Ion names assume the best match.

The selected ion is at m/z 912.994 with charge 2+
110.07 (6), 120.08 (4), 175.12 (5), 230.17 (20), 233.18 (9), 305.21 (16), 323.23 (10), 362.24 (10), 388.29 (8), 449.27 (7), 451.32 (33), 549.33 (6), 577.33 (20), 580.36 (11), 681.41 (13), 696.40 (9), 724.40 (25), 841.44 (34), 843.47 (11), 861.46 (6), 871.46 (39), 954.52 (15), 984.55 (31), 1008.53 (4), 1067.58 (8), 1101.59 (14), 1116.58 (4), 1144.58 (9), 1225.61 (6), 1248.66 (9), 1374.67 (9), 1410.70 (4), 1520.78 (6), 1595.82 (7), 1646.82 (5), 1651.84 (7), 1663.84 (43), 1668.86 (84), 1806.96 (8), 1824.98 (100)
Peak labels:
451.32  y1 +K(tmtpro)
580.36  y2 +E
681.41  y3 +T
841.44  y4 +C(cam)
954.52  y5 +I
1101.59  y6 +F
1248.66  y7 +F
362.24  b1 +(tmtpro)-G
449.27  b2 +S
577.33  b3 +Q
724.40  b4 +F
871.46  b5 +F
984.55  b6 +I
1144.58  b7 +C(cam)
1374.67  b9 +TE
549.33  a3
696.40  a4
843.47  a5
1116.58  a7
1824.98  parent
120.08  imm F
305.21  cleaved tag
Shortlist:
1. (tmtpro)-GSQFFIC(cam)TEK(tmtpro) | 99%
Formula: C70[13C]14H131N15[15N]4O23S; Matched intensity: 63%; Cleavages seen: 9 of 9; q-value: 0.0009; Protein match: Peptidyl-prolyl cis-trans isomerase (PPIA, A0A9F2QTF1); Position in protein: 109-118; Organism: Python bivittatus; Peptide ends: one end was not made by the enzyme; Order not fixed by the main ion series: none

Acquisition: Derived from Python bivittatus. Experimental condition: material: heart ventricle tissue; mixed: pooled feeding timepoints (TMT multiplex). Digestion: trypsin. Acquisition was done on Q Exactive HF-X. Note that fragments of known charge are reported as if singly charged.